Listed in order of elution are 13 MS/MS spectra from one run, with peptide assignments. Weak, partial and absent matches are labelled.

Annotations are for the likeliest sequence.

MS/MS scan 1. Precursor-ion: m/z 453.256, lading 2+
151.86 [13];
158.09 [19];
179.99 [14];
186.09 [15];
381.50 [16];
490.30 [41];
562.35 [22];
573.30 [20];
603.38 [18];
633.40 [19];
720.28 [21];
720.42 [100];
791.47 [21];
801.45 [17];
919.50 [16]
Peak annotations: 562.35 y5 | 633.40 y6 +A | 720.42 y7 +S | 791.47 y8 +A | 186.09 b2 +NA | 158.09 a2
Possible peptides:
- NASASSLKK 0.99
Modifications: none
Intensity explained: 53%
Backbone bonds with an ion: 4 of 8
Measured neutral mass: 904.497 Da
Peptide ends: one end was not made by the enzyme

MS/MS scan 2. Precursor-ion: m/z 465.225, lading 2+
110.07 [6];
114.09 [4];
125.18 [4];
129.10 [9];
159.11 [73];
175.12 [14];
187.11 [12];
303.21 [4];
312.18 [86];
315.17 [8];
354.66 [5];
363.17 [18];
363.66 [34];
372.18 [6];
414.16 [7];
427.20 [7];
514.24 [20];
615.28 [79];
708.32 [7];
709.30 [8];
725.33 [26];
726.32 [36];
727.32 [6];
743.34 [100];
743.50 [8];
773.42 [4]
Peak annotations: 175.12 y1 +R | 312.18 y2 +H | 427.20 y3 +D | 514.24 y4 +S | 615.28 y5 +T | 743.34 y6 +Q | 372.18 y6²⁺ | 187.11 b2 +SV | 315.17 b3 +Q | 725.33 y6-H2O | 726.32 y6-NH3 | 363.17 y6-H2O²⁺ | 363.66 y6-NH3²⁺ | 159.11 a2 | 110.07 H immonium
Possible peptides:
- SVQTSDHR 0.99
Modifications: none
Intensity explained: 89%
Backbone bonds with an ion: 6 of 7
Measured neutral mass: 928.435 Da
Peptide ends: one end was not made by the enzyme

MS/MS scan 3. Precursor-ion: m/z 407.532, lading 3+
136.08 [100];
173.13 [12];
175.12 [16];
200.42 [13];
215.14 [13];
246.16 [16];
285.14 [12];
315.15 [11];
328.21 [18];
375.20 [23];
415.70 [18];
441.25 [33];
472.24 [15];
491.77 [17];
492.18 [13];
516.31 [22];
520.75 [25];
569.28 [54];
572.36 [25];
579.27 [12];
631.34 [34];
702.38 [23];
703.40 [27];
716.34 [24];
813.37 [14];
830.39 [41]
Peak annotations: 175.12 y1 +R | 246.16 y2 +A | 375.20 y3 +E | 569.28 y4 +H[Carbamidomethyl] | 285.14 y4²⁺ | 716.34 y5 +F | 830.39 y6 +N | 415.70 y6²⁺ | 472.24 y7²⁺ +L | 813.37 y6-NH3 | 520.75 y8-NH3²⁺ | 136.08 Y immonium
Possible peptides:
- YNLNFH[Carbamidomethyl]EAR 0.75
Measured neutral mass: 1219.574 Da

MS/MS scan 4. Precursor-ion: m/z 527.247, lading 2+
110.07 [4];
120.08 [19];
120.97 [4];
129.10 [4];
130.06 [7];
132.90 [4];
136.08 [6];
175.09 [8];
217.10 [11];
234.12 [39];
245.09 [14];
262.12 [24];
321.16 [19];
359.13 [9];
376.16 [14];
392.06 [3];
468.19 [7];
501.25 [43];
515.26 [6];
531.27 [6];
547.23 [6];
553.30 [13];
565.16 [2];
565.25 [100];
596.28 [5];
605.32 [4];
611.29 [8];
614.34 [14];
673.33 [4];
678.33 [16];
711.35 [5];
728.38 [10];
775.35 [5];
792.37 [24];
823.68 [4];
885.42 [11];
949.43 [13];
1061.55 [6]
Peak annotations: 321.16 y2 +C[Propionamide]K | 468.19 y3 +M[Oxidation] | 565.25 y4 +P | 678.33 y5 +L | 792.37 y6 +N | 262.12 b2 +NF | 376.16 b3 +N | 129.10 y1-H2O | 501.25 y4-CH4SO | 547.23 y4-H2O | 614.34 y5-CH4SO | 728.38 y6-CH4SO | 775.35 y6-NH3 | 245.09 b2-NH3 | 359.13 b3-NH3 | 234.12 a2 | 120.08 F immonium
Possible peptides:
- NFNLPM[Oxidation]C[Propionamide]K 0.75
Measured neutral mass: 1052.479 Da

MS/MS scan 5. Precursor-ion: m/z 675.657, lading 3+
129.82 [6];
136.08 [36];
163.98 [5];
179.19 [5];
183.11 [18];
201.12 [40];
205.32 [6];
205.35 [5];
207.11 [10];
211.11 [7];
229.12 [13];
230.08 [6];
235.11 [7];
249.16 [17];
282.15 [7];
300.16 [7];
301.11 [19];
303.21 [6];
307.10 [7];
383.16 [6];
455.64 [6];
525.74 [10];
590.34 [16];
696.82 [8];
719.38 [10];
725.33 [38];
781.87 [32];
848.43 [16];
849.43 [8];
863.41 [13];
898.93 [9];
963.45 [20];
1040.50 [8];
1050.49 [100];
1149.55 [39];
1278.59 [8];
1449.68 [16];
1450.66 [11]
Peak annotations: 303.21 y2 +KR | 590.34 y4 +C[Propionamide]L | 719.38 y5 +E | 848.43 y6 +E | 963.45 y7 +D | 1050.49 y8 +S | 525.74 y8²⁺ | 1149.55 y9 +V | 1278.59 y10 +E | 696.82 y11²⁺ +N | 1449.68 y12 +G | 725.33 y12²⁺ | 781.87 y13²⁺ +L | 863.41 y14²⁺ +Y | 898.93 y15²⁺ +A | 229.12 b2 +EV | 300.16 b3 +A | 211.11 b2-H2O | 282.15 b3-H2O | 201.12 a2 | 207.11 internal AY-CO | 235.11 internal AY | 301.11 internal GNE | 136.08 Y immonium
Possible peptides:
- EVAYLGNEVSDEEC[Propionamide]LKR 0.75
Measured neutral mass: 2023.949 Da

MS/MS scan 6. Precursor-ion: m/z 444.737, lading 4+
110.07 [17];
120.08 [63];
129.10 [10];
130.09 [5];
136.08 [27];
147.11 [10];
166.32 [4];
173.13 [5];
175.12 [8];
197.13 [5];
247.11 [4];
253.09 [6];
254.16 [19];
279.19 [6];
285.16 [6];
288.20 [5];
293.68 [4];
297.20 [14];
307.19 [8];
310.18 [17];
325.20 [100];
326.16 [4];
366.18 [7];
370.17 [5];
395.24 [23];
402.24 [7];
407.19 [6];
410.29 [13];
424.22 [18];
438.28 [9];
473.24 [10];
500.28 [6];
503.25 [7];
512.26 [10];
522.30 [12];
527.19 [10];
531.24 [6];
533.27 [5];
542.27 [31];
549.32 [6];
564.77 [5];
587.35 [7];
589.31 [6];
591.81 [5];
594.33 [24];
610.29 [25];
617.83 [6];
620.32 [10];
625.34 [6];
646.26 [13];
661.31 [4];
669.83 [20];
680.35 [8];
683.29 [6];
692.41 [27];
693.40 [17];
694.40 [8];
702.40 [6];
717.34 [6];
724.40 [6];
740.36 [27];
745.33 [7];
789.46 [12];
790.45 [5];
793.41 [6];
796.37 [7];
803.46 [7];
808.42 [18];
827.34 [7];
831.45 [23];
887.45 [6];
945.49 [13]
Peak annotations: 147.11 y1 +K | 310.18 y2 +Y | 424.22 y3 +N | 594.33 y5 +GL | 693.40 y6 +V | 808.42 y7 +D | 945.49 y8 +H | 473.24 y8²⁺ | 669.83 y11²⁺ +FT[Dehydrated]Y | 254.16 b2 +RP | 325.20 b3 +A | 438.28 b4 +I | 831.45 b7 +FT[Dehydrated]Y | 542.27 b9²⁺ +HD | 591.81 b10²⁺ +V | 620.32 b11²⁺ +G | 129.10 y1-H2O | 130.09 y1-NH3 | 407.19 y3-NH3 | 661.31 y11-NH3²⁺ | 307.19 b3-H2O | 533.27 b9-H2O²⁺ | 297.20 a3 | 410.29 a4 | 803.46 a7 | 247.11 internal T[Dehydrated]Y | 253.09 internal HD | 285.16 internal GLN | 531.24 internal FT[Dehydrated]YH | 110.07 H immonium | 120.08 F immonium | 136.08 Y immonium
Possible peptides:
- RPAIFT[Dehydrated]YHDVGLNYK 0.85
Modifications: dehydration on T6
Intensity explained: 61%
Backbone bonds with an ion: 11 of 14
Measured neutral mass: 1774.919 Da

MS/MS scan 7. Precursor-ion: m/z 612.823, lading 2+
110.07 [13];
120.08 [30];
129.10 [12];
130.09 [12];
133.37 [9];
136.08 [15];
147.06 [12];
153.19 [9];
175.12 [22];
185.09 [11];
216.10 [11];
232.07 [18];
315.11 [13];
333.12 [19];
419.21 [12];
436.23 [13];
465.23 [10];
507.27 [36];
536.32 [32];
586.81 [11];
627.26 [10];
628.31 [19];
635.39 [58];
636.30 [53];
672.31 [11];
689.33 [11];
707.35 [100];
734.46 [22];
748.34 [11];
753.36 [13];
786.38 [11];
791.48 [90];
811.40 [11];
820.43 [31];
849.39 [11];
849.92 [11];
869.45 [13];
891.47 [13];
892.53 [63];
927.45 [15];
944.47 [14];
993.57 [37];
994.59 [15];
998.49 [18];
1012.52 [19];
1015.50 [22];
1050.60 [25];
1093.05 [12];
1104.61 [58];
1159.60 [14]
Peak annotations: 175.12 y1 +R | 536.32 y4 +TFI | 635.39 y5 +V | 734.46 y6 +V | 791.48 y7 +G | 892.53 y8 +T | 993.57 y9 +T | 1050.60 y10 +G | 232.07 b2 +C[Propionamide]G | 333.12 b3 +T | 689.33 b7 | 315.11 b3-H2O | 147.06 a1 | 120.08 F immonium
Possible peptides:
- C[Propionamide]GTTGVVTFIR 0.90
Modifications: propionamide on C1
Intensity explained: 40%
Backbone bonds with an ion: 8 of 10
Measured neutral mass: 1223.631 Da

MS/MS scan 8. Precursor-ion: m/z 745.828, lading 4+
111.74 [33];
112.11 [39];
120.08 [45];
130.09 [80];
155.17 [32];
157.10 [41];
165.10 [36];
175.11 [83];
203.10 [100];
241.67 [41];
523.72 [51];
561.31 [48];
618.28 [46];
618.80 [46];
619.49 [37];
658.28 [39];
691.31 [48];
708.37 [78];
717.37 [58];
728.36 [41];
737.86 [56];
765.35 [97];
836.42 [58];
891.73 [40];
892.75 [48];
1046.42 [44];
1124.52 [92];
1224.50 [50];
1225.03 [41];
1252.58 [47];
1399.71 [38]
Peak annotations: 561.31 y4 | 708.37 y5 +F | 836.42 y6 +Q | 1124.52 y8 +C[Carbamidomethyl]Q | 1252.58 y9 +Q | 691.31 y10²⁺ +E | 203.10 b2 +TT | 618.28 y9-NH3²⁺ | 175.11 a2 | 120.08 F immonium
Possible peptides:
- TTPQYMENMEQVFEQC[Carbamidomethyl]QQFEEKR 0.90
Modifications: carbamidomethylation on C16
Intensity explained: 40%
Backbone bonds with an ion: 7 of 22
Measured neutral mass: 2979.283 Da
Peptide ends: one end was not made by the enzyme

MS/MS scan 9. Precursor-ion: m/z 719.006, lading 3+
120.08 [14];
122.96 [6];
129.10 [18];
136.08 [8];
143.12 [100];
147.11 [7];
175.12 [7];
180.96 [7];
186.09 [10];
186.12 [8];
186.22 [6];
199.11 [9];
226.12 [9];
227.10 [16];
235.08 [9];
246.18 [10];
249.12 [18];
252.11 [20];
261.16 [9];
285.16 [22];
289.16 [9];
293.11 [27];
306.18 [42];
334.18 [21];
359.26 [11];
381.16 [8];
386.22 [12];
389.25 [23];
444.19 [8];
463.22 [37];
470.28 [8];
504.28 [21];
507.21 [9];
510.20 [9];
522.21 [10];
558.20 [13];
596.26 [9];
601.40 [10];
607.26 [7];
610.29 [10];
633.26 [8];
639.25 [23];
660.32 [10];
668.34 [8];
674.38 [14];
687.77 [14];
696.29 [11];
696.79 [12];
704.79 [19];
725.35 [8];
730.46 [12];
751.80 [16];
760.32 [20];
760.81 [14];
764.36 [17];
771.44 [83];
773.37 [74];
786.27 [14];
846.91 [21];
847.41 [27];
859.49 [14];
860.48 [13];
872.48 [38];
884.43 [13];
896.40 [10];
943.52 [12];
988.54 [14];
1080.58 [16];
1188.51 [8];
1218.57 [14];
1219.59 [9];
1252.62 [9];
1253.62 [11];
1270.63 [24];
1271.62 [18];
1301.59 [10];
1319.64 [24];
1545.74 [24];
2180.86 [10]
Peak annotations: 147.11 y1 +K | 246.18 y2 +V | 359.26 y3 +L | 601.40 y5 +NK | 730.46 y6 +E | 859.49 y7 +E | 988.54 y8 +E | 1218.57 y10 +DD | 1319.64 y11 +T | 660.32 y11²⁺ | 1545.74 y13 +PE | 773.37 y13²⁺ | 846.91 y14²⁺ +F | 334.18 b2 +[Carbamidomethyl]-IY | 463.22 b3 +E | 610.29 b4 +F | 129.10 y1-H2O | 764.36 y13-H2O²⁺ | 143.12 a1 | 306.18 a2 | 558.20 internal PETDD | 120.08 F immonium | 136.08 Y immonium | 847.41 y14²⁺ 13C
Possible peptides:
- [Carbamidomethyl]-IYEFPETDDEEENKLVK 0.70
Measured neutral mass: 2153.996 Da

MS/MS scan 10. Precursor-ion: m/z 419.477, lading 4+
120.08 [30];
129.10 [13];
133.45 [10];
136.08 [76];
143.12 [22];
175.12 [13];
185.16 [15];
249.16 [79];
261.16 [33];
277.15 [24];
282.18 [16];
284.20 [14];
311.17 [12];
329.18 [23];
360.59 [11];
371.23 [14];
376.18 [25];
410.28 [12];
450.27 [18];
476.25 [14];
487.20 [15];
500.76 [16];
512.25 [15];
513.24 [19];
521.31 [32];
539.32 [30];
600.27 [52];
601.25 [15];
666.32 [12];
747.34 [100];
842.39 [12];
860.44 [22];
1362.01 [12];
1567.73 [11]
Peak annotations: 261.16 y2 +NK | 376.18 y3 +N[Deamidated] | 513.24 y4 +H | 600.27 y5 +S | 747.34 y6 +F | 860.44 y7 +I | 512.25 y8²⁺ +Y | 539.32 b5 | 129.10 y1-H2O | 450.27 b4-H2O | 521.31 b5-H2O | 249.16 internal LY-CO | 277.15 internal LY | 282.18 internal PLA | 410.28 internal KPLA | 487.20 internal FSHN[Deamidated] | 120.08 F immonium | 136.08 Y immonium
Possible peptides:
- EKPLALYIFSHN[Deamidated]NK 0.95
Modifications: deamidation on N12
Intensity explained: 73%
Backbone bonds with an ion: 8 of 13
Measured neutral mass: 1673.879 Da

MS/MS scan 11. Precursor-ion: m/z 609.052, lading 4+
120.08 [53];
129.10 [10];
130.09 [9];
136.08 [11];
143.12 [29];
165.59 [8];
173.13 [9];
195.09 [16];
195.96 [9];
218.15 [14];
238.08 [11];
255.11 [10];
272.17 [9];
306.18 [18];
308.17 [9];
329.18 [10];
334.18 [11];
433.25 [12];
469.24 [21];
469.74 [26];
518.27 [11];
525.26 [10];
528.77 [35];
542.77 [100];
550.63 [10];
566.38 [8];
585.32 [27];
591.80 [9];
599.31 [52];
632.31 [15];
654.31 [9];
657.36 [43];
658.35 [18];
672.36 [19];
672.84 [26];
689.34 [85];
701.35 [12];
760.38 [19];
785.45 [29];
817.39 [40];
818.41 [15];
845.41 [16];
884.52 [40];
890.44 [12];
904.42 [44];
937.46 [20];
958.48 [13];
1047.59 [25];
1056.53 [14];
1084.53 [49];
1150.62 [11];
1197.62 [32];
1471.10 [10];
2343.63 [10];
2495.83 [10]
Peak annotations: 218.15 y2 +AK | 518.27 y4 +NW | 632.31 y5 +N | 689.34 y6 +G | 760.38 y7 +A | 817.39 y8 +G | 904.42 y9 +S | 195.09 b2 +GH | 308.17 b3 +L | 937.46 b8 | 469.24 b8²⁺ | 1084.53 b9 +F | 542.77 b9²⁺ | 1197.62 b10 +I | 599.31 b10²⁺ | 672.84 b11²⁺ +F | 701.35 b12²⁺ +G | 958.48 b18²⁺ | 129.10 y1-H2O | 130.09 y1-NH3 | 120.08 F immonium
Possible peptides:
- GHLFRPDNFIFGQSGAGNNWAK 0.99
Modifications: none
Intensity explained: 54%
Backbone bonds with an ion: 14 of 21
Measured neutral mass: 2432.179 Da
Peptide ends: one end was not made by the enzyme

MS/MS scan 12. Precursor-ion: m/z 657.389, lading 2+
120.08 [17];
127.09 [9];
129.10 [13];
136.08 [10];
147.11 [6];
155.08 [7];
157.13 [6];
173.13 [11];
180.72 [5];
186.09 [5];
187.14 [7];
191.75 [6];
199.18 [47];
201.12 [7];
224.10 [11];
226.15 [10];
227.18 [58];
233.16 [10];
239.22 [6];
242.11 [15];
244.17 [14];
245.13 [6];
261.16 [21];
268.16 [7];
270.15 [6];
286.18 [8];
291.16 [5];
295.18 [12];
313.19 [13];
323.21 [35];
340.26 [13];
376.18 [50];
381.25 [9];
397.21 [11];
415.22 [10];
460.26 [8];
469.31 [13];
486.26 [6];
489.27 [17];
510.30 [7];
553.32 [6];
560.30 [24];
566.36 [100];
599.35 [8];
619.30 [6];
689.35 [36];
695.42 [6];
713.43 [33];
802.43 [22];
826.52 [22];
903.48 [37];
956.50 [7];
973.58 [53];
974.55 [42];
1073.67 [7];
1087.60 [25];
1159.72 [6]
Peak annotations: 147.11 y1 +K | 261.16 y3 +GG | 376.18 y4 +N[Deamidated] | 489.27 y5 +I | 560.30 y6 +A | 689.35 y7 +E | 802.43 y8 +I | 903.48 y9 +T | 1087.60 y11 +LA | 227.18 b2 +LL | 340.26 b3 +L | 129.10 y1-H2O | 956.50 y10-H2O | 199.18 a2 | 268.16 internal LAT-H2O | 286.18 internal LAT
Possible peptides:
- LLLATIEAIN[Deamidated]GGK 0.99
Modifications: deamidation on N10
Intensity explained: 40%
Backbone bonds with an ion: 10 of 12
Measured neutral mass: 1312.763 Da

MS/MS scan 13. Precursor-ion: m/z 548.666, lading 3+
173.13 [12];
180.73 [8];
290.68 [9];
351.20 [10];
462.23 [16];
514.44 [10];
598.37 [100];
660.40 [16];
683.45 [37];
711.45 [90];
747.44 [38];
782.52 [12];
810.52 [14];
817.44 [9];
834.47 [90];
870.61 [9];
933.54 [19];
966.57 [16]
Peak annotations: 660.40 y6 | 747.44 y7 +S | 834.47 y8 +S | 933.54 y9 +V | 598.37 b5 | 711.45 b6 +I | 810.52 b7 +V | 817.44 y8-NH3 | 290.68 b5-H2O²⁺ | 966.57 b9-H2O | 683.45 a6 | 782.52 a7
Possible peptides:
- RLISQIVSSITASLR 0.90
Modifications: none
Intensity explained: 87%
Backbone bonds with an ion: 5 of 14
Measured neutral mass: 1642.976 Da
Peptide ends: one end was not made by the enzyme

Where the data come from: Sample: Rattus norvegicus. The protein sample was treated with trypsin for digestion. The spectra come from Orbitrap Exploris 480, and fragmentation was by HCD.